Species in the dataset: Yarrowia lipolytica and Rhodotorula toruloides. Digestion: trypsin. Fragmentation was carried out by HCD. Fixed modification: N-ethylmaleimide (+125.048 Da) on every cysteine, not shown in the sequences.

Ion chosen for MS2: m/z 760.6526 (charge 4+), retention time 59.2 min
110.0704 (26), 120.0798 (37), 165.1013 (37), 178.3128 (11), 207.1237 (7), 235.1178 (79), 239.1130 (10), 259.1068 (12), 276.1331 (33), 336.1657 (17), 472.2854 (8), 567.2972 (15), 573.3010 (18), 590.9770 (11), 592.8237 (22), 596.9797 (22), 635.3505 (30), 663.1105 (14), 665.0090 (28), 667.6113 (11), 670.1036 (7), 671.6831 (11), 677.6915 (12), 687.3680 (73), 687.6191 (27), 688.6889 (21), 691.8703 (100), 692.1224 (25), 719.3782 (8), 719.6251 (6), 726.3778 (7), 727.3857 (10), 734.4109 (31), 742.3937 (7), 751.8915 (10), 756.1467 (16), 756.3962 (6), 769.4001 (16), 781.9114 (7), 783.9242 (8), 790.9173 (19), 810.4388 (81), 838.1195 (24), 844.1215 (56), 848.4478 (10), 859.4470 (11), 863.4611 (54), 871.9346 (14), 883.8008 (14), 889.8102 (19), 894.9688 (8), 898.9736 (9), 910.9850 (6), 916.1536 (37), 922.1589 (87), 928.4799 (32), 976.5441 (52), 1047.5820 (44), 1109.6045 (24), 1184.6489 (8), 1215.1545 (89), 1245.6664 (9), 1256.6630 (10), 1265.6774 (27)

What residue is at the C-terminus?
Arginine, symbol R.

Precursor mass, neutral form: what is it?
3038.581 Da, where the mass equals 4 times (m/z − 1.00728).

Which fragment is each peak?
110.0704 [H immonium] | 120.0798 [F immonium] | 207.1237 [internal-PH-28] | 235.1178 [internal-PH] | 239.1130 [internal-HT] | 259.1068 [b2-17] | 276.1331 [b2] | 336.1657 [internal-PHT] | 472.2854 [y4] | 592.8237 [y10(2+)] | 635.3505 [y5] | 665.0090 [b18(3+)] | 667.6113 [y24(4+)] | 688.6889 [b19(3+)] | 691.8703 [y25(4+)] | 692.1224 [y25(4+)+i] | 726.3778 [b20(3+)] | 756.1467 [precursor-18(4+)] | 756.3962 [precursor-17(4+)] | 769.4001 [b21(3+)] | 810.4388 [y22(3+)] | 844.1215 [y23(3+)] | 863.4611 [y7] | 871.9346 [b16(2+)] | 889.8102 [y24(3+)] | 922.1589 [y25(3+)] | 928.4799 [b17(2+)] | 976.5441 [y8] | 1047.5820 [y9] | 1109.6045 [y20(2+)] | 1184.6489 [y10] | 1215.1545 [y22(2+)] | 1256.6630 [y23-18(2+)] | 1265.6774 [y23(2+)]

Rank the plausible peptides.
FQPHTPNPATRPQNVGIHAIEVYSPLR
Conf.: high, 99%